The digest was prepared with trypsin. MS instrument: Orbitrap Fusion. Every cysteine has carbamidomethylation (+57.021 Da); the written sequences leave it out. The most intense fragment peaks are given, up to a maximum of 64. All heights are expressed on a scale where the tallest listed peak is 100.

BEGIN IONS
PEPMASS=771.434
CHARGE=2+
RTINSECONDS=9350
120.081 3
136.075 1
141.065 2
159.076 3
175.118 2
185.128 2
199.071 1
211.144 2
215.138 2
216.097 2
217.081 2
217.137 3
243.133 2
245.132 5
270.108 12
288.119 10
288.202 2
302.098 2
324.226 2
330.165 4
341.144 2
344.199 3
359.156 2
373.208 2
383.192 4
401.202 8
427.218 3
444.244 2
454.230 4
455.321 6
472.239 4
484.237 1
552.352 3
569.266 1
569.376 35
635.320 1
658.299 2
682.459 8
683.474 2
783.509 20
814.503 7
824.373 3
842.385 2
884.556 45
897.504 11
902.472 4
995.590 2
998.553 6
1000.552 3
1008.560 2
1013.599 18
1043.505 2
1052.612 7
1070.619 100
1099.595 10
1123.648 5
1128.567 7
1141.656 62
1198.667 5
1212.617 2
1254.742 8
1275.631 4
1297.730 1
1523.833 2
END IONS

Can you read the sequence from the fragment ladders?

The precursor has m/z 771.434 and charge 2+, which gives a neutral mass of 1540.853 Da.

y ladder, starting at 19.018 for water plus a proton, read from the C-terminus:
y1 175.118: +156.100 = R
y2 288.202: +113.084 = L/I
y(n) 569.376: +281.174 = a gap (residues unknown)
y(n) 682.459: +113.083 = L/I
y(n) 783.509: +101.050 = T
y(n) 884.556: +101.047 = T
y(n) 1013.599: +129.043 = E
y(n) 1070.619: +57.020 = G
y(n) 1141.656: +71.037 = A
y(n) 1254.742: +113.086 = L/I
Taking the last y ion from MH+ leaves 287.12 = possibly T + W (order not shown)

Starting from a proton (1.007), the b series reads from the N-terminus:
b2 159.076: +158.069 = possibly A + S, or G + T (order not shown)
b3 288.119: +129.043 = E
b4 401.202: +113.083 = L/I
b5 472.239: +71.037 = A
b(n) 658.299: +186.060 = possibly W, or A + D, or E + G (order not shown)

Combined: <158.069>ELAGETTL<281.174>LR. These steps give only the mass of each gap. L is written for L/I.

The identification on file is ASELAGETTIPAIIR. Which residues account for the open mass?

The gap of 158.069 is AS, calculated 158.069.
The gap of 281.174 is PAI, calculated 281.174.
Calculated mass 1540.846 Da; observed 1540.853 Da.

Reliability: firm, 99%
Explained peaks: {"141.065": "b(2)-H2O", "159.076": "b(2)", "175.118": "y(1)", "185.128": "internal LA", "199.071": "internal SE-H2O", "211.144": "internal IP", "215.138": "internal TI", "217.081": "internal SE", "243.133": "internal EL", "270.108": "b(3)-H2O", "288.119": "b(3)", "288.202": "y(2)", "330.165": "internal SEL", "359.156": "internal AGET", "373.208": "a(4)", "383.192": "b(4)-H2O", "401.202": "b(4)", "444.244": "a(5)", "454.230": "b(5)-H2O", "472.239": "b(5)", "552.352": "y(5)-NH3", "569.376": "y(5)", "658.299": "b(7)", "682.459": "y(6)", "783.509": "y(7)", "842.385": "b(9)-H2O", "884.556": "y(8)", "995.590": "y(9)-H2O", "1013.599": "y(9)", "1052.612": "y(10)-H2O", "1070.619": "y(10)", "1123.648": "y(11)-H2O", "1141.656": "y(11)", "1254.742": "y(12)"}